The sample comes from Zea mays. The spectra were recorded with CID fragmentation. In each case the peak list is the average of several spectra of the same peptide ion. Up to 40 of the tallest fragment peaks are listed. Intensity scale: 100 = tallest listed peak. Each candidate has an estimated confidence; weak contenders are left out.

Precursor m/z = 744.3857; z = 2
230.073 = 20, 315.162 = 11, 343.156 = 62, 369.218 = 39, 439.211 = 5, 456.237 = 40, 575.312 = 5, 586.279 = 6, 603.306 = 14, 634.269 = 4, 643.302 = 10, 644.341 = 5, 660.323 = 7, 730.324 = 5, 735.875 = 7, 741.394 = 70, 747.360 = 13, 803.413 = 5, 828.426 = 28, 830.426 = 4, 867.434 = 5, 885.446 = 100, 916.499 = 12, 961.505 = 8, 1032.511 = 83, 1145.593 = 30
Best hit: DNILFGSPFQPPR - almost certain, 99%
Modified residues: none; Calculated monoisotopic mass: 1486.7569 Da; Matched intensity: 93%; Bond coverage: 8 of 12
Explained peaks:
230.073  b2
315.162  a3
343.156  b3
369.218  y3
439.211  b4-NH3
456.237  b4
575.312  a5
586.279  b5-NH3
603.306  b5
643.302  b6-NH3
644.341  y5
660.323  b6
730.324  b7-NH3
741.394  y6
747.360  b7
828.426  y7
867.434  y8-H2O
885.446  y8
1032.511  y9
1145.593  y10